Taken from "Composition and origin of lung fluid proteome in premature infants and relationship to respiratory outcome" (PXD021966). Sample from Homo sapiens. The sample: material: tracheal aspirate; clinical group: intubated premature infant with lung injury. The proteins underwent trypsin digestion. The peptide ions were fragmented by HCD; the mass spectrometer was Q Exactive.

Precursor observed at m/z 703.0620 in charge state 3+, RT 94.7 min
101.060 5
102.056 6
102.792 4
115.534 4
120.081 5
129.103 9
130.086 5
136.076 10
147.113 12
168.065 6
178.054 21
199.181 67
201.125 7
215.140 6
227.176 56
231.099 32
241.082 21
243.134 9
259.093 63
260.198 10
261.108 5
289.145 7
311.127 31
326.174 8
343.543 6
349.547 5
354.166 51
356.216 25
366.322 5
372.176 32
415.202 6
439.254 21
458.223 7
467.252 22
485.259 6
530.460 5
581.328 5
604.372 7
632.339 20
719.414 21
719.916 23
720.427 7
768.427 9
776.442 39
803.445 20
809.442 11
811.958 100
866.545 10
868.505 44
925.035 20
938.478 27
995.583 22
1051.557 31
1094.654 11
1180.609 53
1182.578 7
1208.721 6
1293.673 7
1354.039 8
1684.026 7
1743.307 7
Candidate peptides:
1) EELLANTELVEHITAALIK: secure
PTMs: none | Elemental formula: C94H159N23O31 | Explained intensity: 67% | Cleavages seen: 11 of 18 | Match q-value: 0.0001 | Source protein: Intraflagellar transport protein 172 homolog (IFT172, Q9UG01) | Location: 790-808 | Organism: Homo sapiens | Neutral mass: 2106.164 Da
What each peak is:
102.056 a1
129.103 y1-H2O
130.086 y1-NH3
147.113 y1
199.181 int(LL-CO)
215.140 int(IT)
227.176 int(LL)
231.099 a2
241.082 b2-H2O
243.134 int(EL)
259.093 b2
260.198 y2
354.166 b3-H2O
356.216 int(ELL)
372.176 b3
458.223 int(NTEL)
467.252 b4-H2O
485.259 b4
604.372 y11^2
719.414 y13^2
719.916 y13^2 iso1
776.442 y14^2
803.445 y15-NH3^2
811.958 y15^2
866.545 y8
868.505 y16^2
925.035 y17^2
995.583 y9
1094.654 y10